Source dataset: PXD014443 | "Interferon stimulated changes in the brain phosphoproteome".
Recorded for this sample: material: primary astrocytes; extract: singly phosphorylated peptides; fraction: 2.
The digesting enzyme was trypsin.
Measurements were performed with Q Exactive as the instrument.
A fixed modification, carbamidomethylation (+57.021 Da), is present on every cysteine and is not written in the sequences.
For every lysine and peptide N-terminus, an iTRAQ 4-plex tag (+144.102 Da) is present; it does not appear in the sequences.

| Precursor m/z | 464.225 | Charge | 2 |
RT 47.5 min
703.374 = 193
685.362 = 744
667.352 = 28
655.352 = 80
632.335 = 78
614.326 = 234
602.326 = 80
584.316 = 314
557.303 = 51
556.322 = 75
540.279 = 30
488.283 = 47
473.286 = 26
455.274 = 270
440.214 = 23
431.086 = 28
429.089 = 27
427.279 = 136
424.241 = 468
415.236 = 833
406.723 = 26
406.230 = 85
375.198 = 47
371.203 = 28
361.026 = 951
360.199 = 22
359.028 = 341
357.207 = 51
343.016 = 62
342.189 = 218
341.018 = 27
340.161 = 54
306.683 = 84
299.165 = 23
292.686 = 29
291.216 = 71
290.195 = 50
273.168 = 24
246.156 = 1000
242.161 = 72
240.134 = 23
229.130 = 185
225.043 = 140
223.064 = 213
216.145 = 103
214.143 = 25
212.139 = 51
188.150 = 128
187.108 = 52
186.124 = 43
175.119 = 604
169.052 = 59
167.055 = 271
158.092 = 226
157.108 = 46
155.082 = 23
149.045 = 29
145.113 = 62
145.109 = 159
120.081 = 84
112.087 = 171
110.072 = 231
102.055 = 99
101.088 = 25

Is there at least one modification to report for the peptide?
Yes. The peptide carries the following: phosphorylation on S3.

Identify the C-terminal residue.
Arginine, written R.

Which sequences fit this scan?
AGS(ph)LEAR (99%)

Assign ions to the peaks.
immonium E	102.055
immonium R-NH3	112.087
cleaved tag	145.109
y1-H2O	157.108
y1-NH3	158.092
y1	175.119
a1	188.150
b1	216.145
y2-NH3	229.130
y2	246.156
b2	273.168
b3-H3PO4	342.189
y3	375.198
parent-H3PO4 2+	415.236
b4-H3PO4	455.274
y4	488.283
y5-H3PO4	557.303
b5-H3PO4	584.316
y6-H3PO4	614.326
b6-H3PO4	655.352